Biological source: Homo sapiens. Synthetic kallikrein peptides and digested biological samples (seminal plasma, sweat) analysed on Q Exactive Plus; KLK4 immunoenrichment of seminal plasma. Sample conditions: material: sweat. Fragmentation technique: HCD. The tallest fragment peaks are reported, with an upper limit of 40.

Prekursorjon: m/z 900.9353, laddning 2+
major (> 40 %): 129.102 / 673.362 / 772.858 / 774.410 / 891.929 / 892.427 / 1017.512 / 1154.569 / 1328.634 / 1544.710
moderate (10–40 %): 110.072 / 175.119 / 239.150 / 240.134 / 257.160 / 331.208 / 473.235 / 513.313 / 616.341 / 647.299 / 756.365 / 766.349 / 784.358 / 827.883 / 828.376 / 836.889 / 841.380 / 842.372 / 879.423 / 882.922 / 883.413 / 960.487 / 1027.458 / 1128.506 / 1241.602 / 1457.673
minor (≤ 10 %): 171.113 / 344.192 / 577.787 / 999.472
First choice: KQSESSHGWTGPSTGVR, probability 99%
Monoisotopic mass: 1799.8551 Da; Precursor mass error: +0.5 ppm; Matched intensity: 88%; Taxon: Homo sapiens; Measured neutral mass: 1799.856 Da
Identified fragments: 1017.512 [y10+] | 892.427 [precursor-NH3++] | 774.410 [y8+] | 891.929 [precursor-H2O++] | 673.362 [y7+] | 1154.569 [y11+] | 772.858 [y15++] | 1544.710 [y15+] | 1328.634 [y13+] | 784.358 [b7+] | 175.119 [y1+] | 828.376 [y16-NH3++] | 960.487 [y9+] | 1241.602 [y12+] | 836.889 [y16++] | 1027.458 [b9+] | 616.341 [y6+] | 240.134 [b2-NH3+] | 239.150 [b2-H2O+] | 756.365 [a7+] | 827.883 [y16-H2O++] | 1128.506 [b10+] | 331.208 [y3+] | 473.235 [b4+] | 257.160 [b2+] | 841.380 [b8+] | 647.299 [b6+] | 766.349 [b7-H2O+] | 110.072 [imm. H] | 1457.673 [y14+] | 577.787 [y11++] | 344.192 [b3+]